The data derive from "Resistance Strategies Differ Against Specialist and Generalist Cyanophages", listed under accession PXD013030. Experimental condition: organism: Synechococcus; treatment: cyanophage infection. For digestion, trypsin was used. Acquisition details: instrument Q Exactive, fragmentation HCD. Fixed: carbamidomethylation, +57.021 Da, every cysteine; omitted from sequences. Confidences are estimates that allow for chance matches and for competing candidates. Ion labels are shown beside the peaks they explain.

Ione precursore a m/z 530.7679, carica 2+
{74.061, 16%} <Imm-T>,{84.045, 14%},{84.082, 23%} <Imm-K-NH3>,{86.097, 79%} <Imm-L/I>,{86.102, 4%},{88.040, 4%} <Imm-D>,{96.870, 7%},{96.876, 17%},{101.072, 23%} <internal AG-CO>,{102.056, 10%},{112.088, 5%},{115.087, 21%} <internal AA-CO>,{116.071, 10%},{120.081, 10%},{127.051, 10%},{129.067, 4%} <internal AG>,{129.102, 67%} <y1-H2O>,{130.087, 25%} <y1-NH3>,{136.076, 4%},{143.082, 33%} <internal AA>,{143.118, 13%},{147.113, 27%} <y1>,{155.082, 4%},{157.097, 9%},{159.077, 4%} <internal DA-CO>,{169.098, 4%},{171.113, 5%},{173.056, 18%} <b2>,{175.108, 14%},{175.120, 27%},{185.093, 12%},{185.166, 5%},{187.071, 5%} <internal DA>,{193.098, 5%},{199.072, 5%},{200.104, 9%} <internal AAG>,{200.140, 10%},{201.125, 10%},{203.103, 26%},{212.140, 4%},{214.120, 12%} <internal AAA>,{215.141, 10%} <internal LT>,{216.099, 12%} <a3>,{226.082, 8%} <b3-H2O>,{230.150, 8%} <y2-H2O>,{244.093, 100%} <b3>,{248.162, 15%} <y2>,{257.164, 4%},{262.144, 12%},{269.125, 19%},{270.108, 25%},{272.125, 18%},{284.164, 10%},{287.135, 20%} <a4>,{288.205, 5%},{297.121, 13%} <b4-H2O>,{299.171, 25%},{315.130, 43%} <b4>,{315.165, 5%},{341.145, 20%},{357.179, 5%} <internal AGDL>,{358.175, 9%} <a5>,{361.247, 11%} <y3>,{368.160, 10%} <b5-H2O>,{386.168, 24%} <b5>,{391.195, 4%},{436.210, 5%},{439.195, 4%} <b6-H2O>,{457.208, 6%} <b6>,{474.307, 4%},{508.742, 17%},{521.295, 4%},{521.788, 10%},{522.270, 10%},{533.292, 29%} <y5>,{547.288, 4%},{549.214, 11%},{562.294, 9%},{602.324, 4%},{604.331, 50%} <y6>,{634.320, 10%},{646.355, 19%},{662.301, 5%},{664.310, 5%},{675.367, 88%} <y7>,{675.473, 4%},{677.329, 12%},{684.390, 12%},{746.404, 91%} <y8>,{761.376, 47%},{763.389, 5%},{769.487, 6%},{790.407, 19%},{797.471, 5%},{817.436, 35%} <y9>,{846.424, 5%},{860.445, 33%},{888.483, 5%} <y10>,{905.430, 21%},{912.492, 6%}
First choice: GDAAAAAGDLTK, 99%
Formula: C43H73N13O18 | Precursor mass error: +1.5 ppm | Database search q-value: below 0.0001 | Residues the ladder does not order: G1-D2, G8-D9